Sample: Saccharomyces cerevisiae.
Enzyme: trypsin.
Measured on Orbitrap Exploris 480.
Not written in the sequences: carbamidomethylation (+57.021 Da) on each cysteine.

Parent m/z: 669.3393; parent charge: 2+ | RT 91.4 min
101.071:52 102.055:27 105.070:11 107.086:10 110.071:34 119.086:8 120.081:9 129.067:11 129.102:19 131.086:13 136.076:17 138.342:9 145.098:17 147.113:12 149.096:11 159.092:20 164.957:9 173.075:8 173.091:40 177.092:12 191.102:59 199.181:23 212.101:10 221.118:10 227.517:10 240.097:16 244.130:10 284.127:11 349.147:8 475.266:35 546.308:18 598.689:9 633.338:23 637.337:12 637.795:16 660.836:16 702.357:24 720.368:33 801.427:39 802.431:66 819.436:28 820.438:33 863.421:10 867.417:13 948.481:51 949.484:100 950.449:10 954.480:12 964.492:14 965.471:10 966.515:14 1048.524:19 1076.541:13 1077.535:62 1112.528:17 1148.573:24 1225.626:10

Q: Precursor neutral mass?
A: In daltons, 1336.664, from (m/z − 1.00728) × 2.

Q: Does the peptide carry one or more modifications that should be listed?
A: Yes. Present: cyclisation to pyroglutamate on the N-terminus.

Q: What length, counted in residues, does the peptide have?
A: Peptide length = 13 residues.

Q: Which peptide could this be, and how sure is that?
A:
1. [-17.0265]-QLIHASSVEQATA (firm)

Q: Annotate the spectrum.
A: {"imm(Q)": 101.071, "imm(E)": 102.055, "imm(H)": 110.071, "y2-H2O": 173.091, "y2": 191.102, "y3-H2O": 244.130, "b4": 475.266, "b5": 546.308, "b6": 633.338, "parent-NH3 2+": 660.836, "b7-H2O": 702.357, "b7": 720.368, "b8-H2O": 801.427, "b8": 819.436, "y9": 863.421, "b9": 948.481, "b10": 1076.541}

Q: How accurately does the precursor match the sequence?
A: Referenced to the computed m/z of 669.3384, the error is +1.3 ppm.

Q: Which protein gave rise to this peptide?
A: Large ribosomal subunit protein uL29m (MRPL4, P36517), residues 307 to 319.

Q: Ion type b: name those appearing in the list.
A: b4, b5, b6, b7, b8, b9 and b10.